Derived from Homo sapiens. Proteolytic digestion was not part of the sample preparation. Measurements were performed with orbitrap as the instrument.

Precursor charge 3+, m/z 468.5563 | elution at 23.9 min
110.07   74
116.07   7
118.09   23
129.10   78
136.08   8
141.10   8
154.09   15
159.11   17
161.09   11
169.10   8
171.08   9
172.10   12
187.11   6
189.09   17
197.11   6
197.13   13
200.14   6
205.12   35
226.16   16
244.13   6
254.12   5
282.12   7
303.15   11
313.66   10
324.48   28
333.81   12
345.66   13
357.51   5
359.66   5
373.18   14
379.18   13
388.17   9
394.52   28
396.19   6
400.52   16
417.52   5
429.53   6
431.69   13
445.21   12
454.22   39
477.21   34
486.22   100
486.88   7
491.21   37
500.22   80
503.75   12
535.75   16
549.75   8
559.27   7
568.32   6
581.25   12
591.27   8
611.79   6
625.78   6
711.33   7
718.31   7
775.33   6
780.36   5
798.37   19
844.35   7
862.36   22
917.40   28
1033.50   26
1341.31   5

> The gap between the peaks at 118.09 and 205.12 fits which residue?
A difference of 87.03 is observed; it matches serine (S), residue mass 87.03.

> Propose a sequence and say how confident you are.
RM(+15.99)YGGHGSHVTSV
Confidence: 0.99

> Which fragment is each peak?
y(1) +V (118.09) | y(2) +S (205.12) | b(5) (581.25) | b(6) +H (718.31) | b(6)++ (359.66) | b(7) +G (775.33) | b(7)++ (388.17) | b(8) +S (862.36) | b(8)++ (431.69) | b(9)++ +H (500.22) | b(10)++ +V (549.75) | y(2)-H2O (187.11) | b(5)-H2O++ (282.12) | b(7)-CH4SO (711.33) | b(8)-H2O (844.35) | b(9)-H2O++ (491.21) | b(11)-H2O++ (591.27) | imm(H) (110.07) | imm(Y) (136.08)

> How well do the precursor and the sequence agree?
That is an error of +4.2 ppm, since the calculated m/z is 468.5543.

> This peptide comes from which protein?
Echinoderm microtubule-associated protein-like 3 (EML3, Q32P44), residues 833 to 845.

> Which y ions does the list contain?
y1 and y2.